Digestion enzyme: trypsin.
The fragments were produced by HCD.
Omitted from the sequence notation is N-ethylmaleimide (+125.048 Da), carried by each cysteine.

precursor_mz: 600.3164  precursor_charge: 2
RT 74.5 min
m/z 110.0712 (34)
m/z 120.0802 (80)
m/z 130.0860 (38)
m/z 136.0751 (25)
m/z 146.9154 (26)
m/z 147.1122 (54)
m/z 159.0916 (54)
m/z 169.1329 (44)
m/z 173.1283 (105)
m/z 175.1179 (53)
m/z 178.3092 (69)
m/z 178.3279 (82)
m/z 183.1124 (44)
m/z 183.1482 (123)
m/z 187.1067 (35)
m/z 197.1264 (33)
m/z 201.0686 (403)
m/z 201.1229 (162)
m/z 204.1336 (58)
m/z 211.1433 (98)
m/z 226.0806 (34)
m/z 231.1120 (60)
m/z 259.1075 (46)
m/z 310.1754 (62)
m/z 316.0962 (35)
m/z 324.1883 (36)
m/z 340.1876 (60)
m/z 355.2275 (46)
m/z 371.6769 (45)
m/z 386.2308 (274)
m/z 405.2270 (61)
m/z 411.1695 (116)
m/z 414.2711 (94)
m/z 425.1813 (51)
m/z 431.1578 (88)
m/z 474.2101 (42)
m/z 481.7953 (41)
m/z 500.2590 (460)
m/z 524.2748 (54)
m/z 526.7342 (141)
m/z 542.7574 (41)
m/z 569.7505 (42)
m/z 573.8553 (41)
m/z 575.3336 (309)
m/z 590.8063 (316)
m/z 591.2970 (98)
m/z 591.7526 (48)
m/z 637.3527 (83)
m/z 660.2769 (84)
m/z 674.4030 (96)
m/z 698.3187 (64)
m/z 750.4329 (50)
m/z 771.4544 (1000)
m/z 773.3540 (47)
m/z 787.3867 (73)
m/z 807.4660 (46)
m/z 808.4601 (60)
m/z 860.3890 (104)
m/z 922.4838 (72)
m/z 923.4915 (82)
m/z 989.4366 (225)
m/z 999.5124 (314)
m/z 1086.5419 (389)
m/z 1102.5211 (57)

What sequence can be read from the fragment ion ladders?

Taking the precursor at m/z 600.3164 with its charge of 2+, we get a neutral mass of 1198.618 Da.

y-ion ladder, read starting at the C-terminus, from H2O plus a proton (19.018):
y1 175.1179: +156.1001 = R
y3 405.2270: +230.1091 = a gap, perhaps E + T, or M + V
y5 575.3336: +170.1066 = a gap, perhaps A + V, or G + L/I
y6 674.4030: +99.0694 = V
y7 771.4544: +97.0514 = P
y8 999.5124: +228.0580 = C(+125.05)
y9 1086.5419: +87.0295 = S
From the final y ion to the whole peptide (MH+): 113.08 = L/I

Combined: LSCPV(170.1066 Da)(230.1091 Da)R. These steps give only the mass of each gap. Any L could be I.

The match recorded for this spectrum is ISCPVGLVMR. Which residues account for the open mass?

- GL: calculated 170.106, observed 170.1066
- VM: calculated 230.109, observed 230.1091
Total: 1198.620 Da calculated, 1198.618 Da from the precursor.

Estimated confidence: 99%
Peak annotations:
* 771.45 = y7
* 500.26 = y8^2
* 1086.54 = y9
* 999.51 = y8
* 575.33 = y5
* 386.23 = y7^2
* 201.12 = b2
* 411.17 = b3-18
* 173.13 = a2
* 674.40 = y6
* 405.23 = y3
* 175.12 = y1
* 183.11 = b2-18
* 169.13 = int. PV-28
* 316.10 = int. SC
* 197.13 = int. PV